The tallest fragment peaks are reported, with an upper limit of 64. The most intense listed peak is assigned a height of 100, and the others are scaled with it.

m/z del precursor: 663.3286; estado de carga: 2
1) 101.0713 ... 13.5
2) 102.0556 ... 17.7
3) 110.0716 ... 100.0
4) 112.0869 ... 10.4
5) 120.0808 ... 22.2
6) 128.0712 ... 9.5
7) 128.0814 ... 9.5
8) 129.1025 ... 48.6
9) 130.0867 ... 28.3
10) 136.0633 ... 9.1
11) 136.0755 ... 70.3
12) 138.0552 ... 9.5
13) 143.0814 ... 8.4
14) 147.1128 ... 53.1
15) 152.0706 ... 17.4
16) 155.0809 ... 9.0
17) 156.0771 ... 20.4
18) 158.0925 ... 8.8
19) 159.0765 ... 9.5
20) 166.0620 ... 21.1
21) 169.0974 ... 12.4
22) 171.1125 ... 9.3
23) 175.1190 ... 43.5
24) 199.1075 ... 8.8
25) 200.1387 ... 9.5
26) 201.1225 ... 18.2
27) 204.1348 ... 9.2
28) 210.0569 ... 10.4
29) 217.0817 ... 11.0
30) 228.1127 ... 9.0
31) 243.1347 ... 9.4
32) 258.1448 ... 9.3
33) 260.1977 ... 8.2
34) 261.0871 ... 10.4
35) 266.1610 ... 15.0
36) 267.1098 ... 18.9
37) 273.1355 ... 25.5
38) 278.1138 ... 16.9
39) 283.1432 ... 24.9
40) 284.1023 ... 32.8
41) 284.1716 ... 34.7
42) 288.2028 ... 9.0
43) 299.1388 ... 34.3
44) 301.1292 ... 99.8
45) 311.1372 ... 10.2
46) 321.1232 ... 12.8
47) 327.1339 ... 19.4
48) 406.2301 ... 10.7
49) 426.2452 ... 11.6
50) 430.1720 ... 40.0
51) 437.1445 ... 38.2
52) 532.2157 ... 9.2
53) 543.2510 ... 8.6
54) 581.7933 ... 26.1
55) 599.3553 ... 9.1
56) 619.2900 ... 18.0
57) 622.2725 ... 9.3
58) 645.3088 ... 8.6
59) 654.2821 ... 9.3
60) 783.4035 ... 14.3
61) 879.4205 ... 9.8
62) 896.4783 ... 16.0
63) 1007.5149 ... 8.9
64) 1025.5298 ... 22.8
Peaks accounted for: [(102.0556, "immonium E"), (110.0716, "immonium H"), (129.1025, "y1-H2O"), (130.0867, "y1-NH3"), (136.0755, "immonium Y"), (143.0814, "internal AA"), (147.1128, "y1"), (243.1347, "internal EL"), (266.1610, "y2-H2O"), (267.1098, "internal HE"), (273.1355, "a2"), (284.1716, "y2"), (301.1292, "b2"), (426.2452, "y4"), (430.1720, "b3"), (543.2510, "b4"), (581.7933, "y10²⁺"), (783.4035, "y7"), (896.4783, "y8"), (1007.5149, "y9-H2O"), (1025.5298, "y9")]
Candidates:
1. YHELLEDAAHK - confident
Modified residues: none | Theoretical neutral mass: 1324.6412 Da | Backbone bonds with an ion: 7 of 10 | From protein: Clustered mitochondria protein homolog (clu-1, P34466) | Protein positions: 516-526 | Observed mass: 1324.643 Da

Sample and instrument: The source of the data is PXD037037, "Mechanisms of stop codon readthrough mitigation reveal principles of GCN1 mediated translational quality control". Species listed for the study: Caenorhabditis elegans and Homo sapiens. The proteins were cleaved with trypsin. Note that the data were acquired on Q Exactive HF with HCD fragmentation.